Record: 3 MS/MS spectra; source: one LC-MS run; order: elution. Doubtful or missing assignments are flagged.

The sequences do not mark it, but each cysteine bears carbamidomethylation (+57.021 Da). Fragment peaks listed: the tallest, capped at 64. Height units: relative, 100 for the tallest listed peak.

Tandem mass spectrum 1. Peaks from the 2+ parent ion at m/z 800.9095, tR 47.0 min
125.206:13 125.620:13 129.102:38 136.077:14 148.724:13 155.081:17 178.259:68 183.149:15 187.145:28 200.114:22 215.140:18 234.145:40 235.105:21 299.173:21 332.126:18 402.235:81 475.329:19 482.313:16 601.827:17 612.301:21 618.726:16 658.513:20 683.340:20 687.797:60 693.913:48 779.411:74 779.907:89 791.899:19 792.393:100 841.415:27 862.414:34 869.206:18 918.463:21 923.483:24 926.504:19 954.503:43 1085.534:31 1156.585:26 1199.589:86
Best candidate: (+43.01)-RPISADSAIMNPASK
Probability correct: 0.70
Labelled peaks: 129.102 y1-H2O; 200.114 b1; 234.145 y2; 402.235 y4; 683.340 b6; 791.899 p-H2O++; 792.393 p-NH3++; 841.415 b8; 918.463 y9; 926.504 a9; 954.503 b9; 1085.534 b10; 1199.589 b11

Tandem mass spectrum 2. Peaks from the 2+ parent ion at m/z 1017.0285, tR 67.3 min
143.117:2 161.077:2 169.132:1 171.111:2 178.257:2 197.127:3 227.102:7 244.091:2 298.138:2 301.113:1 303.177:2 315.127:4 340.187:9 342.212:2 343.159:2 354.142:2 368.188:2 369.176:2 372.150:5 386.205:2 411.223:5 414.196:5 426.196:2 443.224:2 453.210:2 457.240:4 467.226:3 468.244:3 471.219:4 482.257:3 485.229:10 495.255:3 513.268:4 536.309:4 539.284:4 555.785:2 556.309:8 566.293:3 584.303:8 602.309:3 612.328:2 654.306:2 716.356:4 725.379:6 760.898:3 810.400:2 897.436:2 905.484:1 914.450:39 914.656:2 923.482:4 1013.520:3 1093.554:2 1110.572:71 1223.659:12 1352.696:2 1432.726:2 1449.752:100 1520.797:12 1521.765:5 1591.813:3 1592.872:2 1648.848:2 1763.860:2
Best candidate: GIVN(+0.98)GAAPELPVPTGGPMAGAR
Probability correct: 0.98
Labelled peaks: 143.117 a2; 169.132 internal-PV-CO; 171.111 b2; 197.127 internal-PV; 227.102 internal-PE; 244.091 internal-N(+0.98)GA; 298.138 internal-APE; 303.177 y3; 315.127 internal-N(+0.98)GAA; 340.187 internal-PEL; 343.159 internal-VN(+0.98)GA; 369.176 internal-AAPE; 411.223 internal-APEL; 495.255 b6-H2O; 513.268 b6; 536.309 internal-PELPV; 555.785 y12++; 556.309 a7; 566.293 b7-H2O; 584.303 b7; 602.309 y6; 612.328 y13++; 716.356 y8; 725.379 y15++; 760.898 y16++; 810.400 b9; 914.450 y10; 923.482 b10; 1013.520 y11; 1093.554 y12-NH3; 1110.572 y12; 1223.659 y13; 1352.696 y14; 1432.726 y15-NH3; 1449.752 y15; 1520.797 y16; 1591.813 y17; 1648.848 y18; 1763.860 y19

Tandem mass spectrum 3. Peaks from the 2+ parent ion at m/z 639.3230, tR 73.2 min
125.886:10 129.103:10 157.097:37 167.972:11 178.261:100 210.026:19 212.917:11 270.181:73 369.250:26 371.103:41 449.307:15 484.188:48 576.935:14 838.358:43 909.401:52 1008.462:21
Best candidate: (+43.01)-ILVAGDSMDSVK
Probability correct: 0.40
Labelled peaks: 129.103 a1; 157.097 b1; 270.181 b2; 369.250 b3; 838.358 y8; 909.401 y9; 1008.462 y10

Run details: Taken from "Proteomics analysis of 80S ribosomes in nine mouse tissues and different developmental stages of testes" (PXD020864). Origin (species): Mus musculus. Sample details: material: brain; time: adult; extract: 80S ribosome (monosome) proteins. The digesting enzyme was trypsin. The instrument was Orbitrap Fusion Lumos, and the fragmentation method was HCD.